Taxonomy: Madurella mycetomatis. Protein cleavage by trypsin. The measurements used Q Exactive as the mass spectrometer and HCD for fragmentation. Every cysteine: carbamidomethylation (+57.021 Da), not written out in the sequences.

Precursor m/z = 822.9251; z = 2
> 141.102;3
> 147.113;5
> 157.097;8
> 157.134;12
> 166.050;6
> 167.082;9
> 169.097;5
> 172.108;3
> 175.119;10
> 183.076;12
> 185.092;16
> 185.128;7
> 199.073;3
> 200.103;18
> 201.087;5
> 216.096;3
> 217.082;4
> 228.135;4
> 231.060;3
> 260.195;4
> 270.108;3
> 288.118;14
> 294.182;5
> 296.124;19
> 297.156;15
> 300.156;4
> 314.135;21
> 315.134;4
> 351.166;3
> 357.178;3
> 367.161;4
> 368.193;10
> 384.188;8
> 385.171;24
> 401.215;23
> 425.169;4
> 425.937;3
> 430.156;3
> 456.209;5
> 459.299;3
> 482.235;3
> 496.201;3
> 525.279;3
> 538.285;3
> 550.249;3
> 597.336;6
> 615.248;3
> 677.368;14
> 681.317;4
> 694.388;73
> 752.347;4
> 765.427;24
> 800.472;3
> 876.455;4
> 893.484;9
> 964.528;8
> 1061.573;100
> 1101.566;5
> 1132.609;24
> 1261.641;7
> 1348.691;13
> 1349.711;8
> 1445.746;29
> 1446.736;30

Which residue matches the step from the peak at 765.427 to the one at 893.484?
gap=128.057; residue=glutamine (Q); residue mass=128.059

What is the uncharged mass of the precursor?
In daltons, 1643.836, from (m/z − 1.00728) × 2.

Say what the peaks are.
- y1, 175.119
- y3, 401.215
- y5, 597.336
- y6, 694.388
- y7, 765.427
- y8, 893.484
- y9, 964.528
- y10, 1061.573
- y11, 1132.609
- y13, 1348.691
- y14, 1445.746
- b2, 200.103
- b3, 297.156
- b4, 384.188
- b7, 681.317
- y6-NH3, 677.368
- y8-NH3, 876.455
- b2-NH3, 183.076
- b4-NH3, 367.161
- b5-NH3, 496.201
- a2, 172.108
- int(AP-CO), 141.102
- int(PS-CO), 157.097
- int(PS-H2O), 167.082
- int(AP), 169.097
- int(PS), 185.092
- int(SE-H2O), 199.073
- int(EA), 201.087
- int(SE), 217.082
- int(SEA-H2O), 270.108
- int(SEA), 288.118
- int(PPV), 294.182
- int(PSE-H2O), 296.124
- int(PSE), 314.135
- int(APAQ), 368.193
- int(PSEA), 385.171

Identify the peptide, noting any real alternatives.
AQPSEAPAQAPPVPER
Probability correct: 90%